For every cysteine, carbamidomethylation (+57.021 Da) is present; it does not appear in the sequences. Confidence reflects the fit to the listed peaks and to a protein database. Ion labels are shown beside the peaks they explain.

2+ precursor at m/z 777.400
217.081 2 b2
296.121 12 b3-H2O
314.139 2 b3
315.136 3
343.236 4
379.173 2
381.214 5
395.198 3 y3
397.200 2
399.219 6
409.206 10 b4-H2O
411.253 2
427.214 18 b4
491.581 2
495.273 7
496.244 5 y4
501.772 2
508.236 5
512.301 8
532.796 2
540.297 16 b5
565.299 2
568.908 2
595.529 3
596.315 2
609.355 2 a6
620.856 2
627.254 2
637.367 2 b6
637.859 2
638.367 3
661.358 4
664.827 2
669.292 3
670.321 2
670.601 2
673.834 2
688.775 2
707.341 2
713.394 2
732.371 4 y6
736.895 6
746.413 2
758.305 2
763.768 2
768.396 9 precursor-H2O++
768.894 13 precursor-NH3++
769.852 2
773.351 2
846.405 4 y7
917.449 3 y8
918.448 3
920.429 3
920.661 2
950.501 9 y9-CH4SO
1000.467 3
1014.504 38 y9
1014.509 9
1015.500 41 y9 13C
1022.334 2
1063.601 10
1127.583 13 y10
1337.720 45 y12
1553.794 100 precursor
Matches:
  ESPLLPANHVTM[+15.9949]TK, 99%
Molecular formula: C67H112N18O22S
Calculated monoisotopic mass: 1552.7919 Da
Share of listed intensity explained: 72%
Protein: Isoleucine--tRNA ligase, mitochondrial (IARS2, G3MWG4)
Position in protein: 373-386
Species: Bos taurus
Precursor neutral mass: 1552.785 Da

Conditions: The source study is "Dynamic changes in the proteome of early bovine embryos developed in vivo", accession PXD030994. The analysed material came from Bos taurus. Sample conditions: strain: Holstein (donor dams); material: pooled embryos; setting: developed in vivo; time: blastocyst. Digestion: trypsin. Spectra from timsTOF Pro.